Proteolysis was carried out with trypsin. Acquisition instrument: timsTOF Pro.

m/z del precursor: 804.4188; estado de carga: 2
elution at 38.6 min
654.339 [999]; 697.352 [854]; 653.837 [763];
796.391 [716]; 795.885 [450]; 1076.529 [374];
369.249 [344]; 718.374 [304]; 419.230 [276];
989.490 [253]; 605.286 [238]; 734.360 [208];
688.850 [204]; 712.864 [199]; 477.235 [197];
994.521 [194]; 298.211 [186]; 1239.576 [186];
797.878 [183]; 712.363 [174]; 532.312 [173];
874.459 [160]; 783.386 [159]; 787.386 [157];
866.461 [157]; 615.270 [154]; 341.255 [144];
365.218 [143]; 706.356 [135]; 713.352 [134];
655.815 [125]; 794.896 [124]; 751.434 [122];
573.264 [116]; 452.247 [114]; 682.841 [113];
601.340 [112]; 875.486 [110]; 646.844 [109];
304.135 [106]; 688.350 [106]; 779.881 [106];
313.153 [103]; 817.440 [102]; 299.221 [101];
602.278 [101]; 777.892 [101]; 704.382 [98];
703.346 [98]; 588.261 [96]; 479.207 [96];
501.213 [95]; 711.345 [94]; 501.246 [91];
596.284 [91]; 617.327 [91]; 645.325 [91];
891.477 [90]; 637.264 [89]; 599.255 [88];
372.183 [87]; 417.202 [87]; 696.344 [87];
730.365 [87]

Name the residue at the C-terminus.
K, lysine.

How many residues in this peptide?
Number of residues: 15.

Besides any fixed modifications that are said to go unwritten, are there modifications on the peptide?
No, nothing to report.

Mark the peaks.
298.211  b(3)
341.255  a(4)
369.249  b(4)
419.230  int(AIAY)
477.235  y(4)
532.312  b(5)
588.261  y(5)-NH3
601.340  b(6)-H2O
605.286  y(5)
655.815  y(12)++
703.346  y(13)-H2O++
712.363  y(13)++
712.864  y(13)++ 13C
718.374  y(6)
734.360  b(7)
817.440  y(7)
874.459  y(8)
989.490  y(9)
1076.529  y(10)
1239.576  y(11)

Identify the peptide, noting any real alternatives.
LAIAYSDGVIQNSEK
Probability correct: 99%